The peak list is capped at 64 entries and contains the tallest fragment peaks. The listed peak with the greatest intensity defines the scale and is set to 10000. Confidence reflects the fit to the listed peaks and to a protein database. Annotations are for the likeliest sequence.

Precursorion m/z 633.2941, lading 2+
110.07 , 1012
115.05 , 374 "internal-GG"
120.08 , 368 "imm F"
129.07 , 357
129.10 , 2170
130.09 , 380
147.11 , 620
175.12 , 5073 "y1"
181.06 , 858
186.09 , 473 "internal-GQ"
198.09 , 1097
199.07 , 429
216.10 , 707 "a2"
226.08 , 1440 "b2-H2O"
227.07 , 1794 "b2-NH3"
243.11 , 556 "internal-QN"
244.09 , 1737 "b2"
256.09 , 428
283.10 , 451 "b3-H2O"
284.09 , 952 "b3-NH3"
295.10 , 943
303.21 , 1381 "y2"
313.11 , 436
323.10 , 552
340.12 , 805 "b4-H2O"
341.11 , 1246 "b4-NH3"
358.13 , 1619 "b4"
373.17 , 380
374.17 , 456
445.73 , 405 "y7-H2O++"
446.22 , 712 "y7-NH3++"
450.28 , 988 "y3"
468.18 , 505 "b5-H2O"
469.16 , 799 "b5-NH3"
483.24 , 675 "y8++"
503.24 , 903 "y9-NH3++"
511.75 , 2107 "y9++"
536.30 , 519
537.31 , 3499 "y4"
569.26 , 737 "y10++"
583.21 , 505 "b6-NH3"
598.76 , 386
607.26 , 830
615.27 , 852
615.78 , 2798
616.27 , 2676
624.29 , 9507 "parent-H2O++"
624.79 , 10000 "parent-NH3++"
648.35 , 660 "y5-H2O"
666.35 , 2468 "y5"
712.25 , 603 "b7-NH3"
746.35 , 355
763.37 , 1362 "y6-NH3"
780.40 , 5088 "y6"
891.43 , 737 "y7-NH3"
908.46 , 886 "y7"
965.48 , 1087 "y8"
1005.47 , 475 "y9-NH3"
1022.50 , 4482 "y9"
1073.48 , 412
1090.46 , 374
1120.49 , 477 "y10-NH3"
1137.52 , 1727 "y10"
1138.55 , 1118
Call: QDGGQNESFKR (0.99)
Formula: C51H80N18O20; Calculated mass: 1264.5796 Da; Mass error: -4.7 ppm; Intensity explained: 77%; Bonds covered: 10 of 10; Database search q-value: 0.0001; From protein: Probable ATP-dependent RNA helicase DDX46 (DDX46, Q7L014); Protein positions: 921-931; Taxon: Homo sapiens; Measured neutral mass: 1264.574 Da

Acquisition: Sample from Homo sapiens. Proteins were digested with trypsin. Note that the data were acquired on Orbitrap Exploris 480 with HCD fragmentation.